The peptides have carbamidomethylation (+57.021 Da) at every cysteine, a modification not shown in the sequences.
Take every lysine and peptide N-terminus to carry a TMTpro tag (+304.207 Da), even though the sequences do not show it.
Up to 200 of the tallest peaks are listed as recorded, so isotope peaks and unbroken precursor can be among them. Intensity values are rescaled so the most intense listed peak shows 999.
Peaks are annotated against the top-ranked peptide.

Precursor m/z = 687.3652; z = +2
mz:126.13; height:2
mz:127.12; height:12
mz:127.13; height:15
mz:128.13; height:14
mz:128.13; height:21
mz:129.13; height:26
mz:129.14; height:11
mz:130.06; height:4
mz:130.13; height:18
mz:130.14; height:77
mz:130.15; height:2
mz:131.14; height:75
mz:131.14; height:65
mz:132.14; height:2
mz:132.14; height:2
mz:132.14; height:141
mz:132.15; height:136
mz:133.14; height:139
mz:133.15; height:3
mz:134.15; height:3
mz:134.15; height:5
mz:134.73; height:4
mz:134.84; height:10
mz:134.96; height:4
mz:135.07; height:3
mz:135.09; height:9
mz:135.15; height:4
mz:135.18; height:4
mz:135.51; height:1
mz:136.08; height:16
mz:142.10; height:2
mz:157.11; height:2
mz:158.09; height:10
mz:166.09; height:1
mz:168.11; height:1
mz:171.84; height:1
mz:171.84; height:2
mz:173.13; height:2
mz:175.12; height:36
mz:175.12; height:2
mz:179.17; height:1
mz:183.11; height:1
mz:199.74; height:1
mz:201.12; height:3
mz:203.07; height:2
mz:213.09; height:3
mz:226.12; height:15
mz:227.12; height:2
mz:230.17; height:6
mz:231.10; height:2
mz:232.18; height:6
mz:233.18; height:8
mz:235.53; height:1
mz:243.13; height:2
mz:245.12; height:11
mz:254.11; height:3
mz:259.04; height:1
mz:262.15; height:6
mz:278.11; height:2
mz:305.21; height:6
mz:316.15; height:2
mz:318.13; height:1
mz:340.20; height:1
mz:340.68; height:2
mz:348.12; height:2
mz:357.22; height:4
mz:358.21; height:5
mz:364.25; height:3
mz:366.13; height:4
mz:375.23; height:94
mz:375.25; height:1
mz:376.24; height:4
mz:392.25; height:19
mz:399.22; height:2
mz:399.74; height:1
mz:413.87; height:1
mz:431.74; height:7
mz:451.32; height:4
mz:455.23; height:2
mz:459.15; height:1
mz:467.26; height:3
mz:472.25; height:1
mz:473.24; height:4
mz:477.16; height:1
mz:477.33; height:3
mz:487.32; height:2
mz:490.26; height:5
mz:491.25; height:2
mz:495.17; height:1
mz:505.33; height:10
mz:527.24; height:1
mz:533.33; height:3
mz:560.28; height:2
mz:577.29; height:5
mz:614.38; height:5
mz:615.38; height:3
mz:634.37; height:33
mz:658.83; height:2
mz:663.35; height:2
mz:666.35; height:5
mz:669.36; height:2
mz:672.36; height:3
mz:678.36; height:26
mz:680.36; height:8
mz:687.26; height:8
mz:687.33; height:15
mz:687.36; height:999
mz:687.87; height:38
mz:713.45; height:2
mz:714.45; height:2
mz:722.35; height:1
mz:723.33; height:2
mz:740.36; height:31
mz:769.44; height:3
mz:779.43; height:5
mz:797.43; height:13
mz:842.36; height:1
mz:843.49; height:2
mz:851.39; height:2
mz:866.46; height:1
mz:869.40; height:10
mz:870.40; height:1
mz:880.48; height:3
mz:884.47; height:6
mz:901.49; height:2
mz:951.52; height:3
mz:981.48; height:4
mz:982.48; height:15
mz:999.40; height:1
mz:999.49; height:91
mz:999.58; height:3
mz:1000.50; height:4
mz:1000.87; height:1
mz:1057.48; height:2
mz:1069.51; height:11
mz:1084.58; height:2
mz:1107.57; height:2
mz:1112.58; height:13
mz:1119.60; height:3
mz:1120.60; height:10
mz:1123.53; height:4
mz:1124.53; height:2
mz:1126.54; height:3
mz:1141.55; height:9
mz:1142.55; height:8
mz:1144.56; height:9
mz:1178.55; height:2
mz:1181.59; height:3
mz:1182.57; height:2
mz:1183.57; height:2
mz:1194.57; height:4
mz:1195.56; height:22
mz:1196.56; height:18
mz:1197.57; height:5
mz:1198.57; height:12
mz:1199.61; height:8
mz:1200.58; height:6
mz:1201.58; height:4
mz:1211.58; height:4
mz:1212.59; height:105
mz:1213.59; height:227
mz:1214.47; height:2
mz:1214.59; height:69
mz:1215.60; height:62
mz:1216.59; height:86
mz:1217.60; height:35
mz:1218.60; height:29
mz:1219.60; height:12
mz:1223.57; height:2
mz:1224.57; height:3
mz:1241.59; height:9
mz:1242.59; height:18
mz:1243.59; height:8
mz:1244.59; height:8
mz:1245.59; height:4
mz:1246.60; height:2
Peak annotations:
175.12,y1
262.15,y2
375.23,y3
490.26,y4
577.29,y5
740.36,y6
869.40,y7
982.48,y8
392.25,b1
505.33,b2
634.37,b3
797.43,b4
884.47,b5
999.49,b6
1112.58,b7
1199.61,b8
157.11,y1-H2O
158.09,y1-NH3
245.12,y2-NH3
357.22,y3-H2O
358.21,y3-NH3
472.25,y4-H2O
473.24,y4-NH3
722.35,y6-H2O
723.33,y6-NH3
851.39,y7-H2O
487.32,b2-H2O
779.43,b4-H2O
866.46,b5-H2O
981.48,b6-H2O
1181.59,b8-H2O
364.25,a1
477.33,a2
769.44,a4
1084.58,a7
678.36,p-H2O²⁺
687.36,p²⁺
173.13,internal LS-CO
183.11,internal LS-H2O
201.12,internal LS
203.07,internal SD
243.13,internal IE
316.15,internal SDL
348.12,internal YSD-H2O
366.13,internal YSD
495.17,internal EYSD
136.08,Y immonium
305.21,tag ion
126.13,tag reporter
127.12,tag reporter
127.13,tag reporter
128.13,tag reporter
128.13,tag reporter
129.13,tag reporter
129.14,tag reporter
130.13,tag reporter
130.14,tag reporter
130.15,tag reporter
131.14,tag reporter
131.14,tag reporter
132.14,tag reporter
132.14,tag reporter
132.14,tag reporter
132.15,tag reporter
133.14,tag reporter
133.15,tag reporter
134.15,tag reporter
134.15,tag reporter
135.15,tag reporter
376.24,y3 13C
687.87,p²⁺ 13C
870.40,y7 13C
1000.50,b6 13C
Putative IDs:
1. SIEYSDLSR, 0.99
Mods: only the fixed ones; Molecular formula: C53[13C]7H97N13[15N]2O21; Calculated monoisotopic mass: 1372.7159 Da; Precursor mass error: -0.0 ppm; Intensity explained: 69%; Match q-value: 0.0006; From protein: Ubiquitin-protein ligase E3C (Ube3c, Q80U95); Precursor neutral mass: 1372.716 Da; Order taken from the database: none

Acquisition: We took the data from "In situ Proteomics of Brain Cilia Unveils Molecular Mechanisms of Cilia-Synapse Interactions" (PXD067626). Material from Mus musculus was analysed. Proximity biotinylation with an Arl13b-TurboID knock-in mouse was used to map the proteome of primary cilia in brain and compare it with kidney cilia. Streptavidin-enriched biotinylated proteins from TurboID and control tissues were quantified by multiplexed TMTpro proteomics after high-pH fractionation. Conditions of this sample: extract: streptavidin-enriched biotinylated proteins; fraction: fraction 2. Digestion protease: trypsin. Acquired with HCD fragmentation.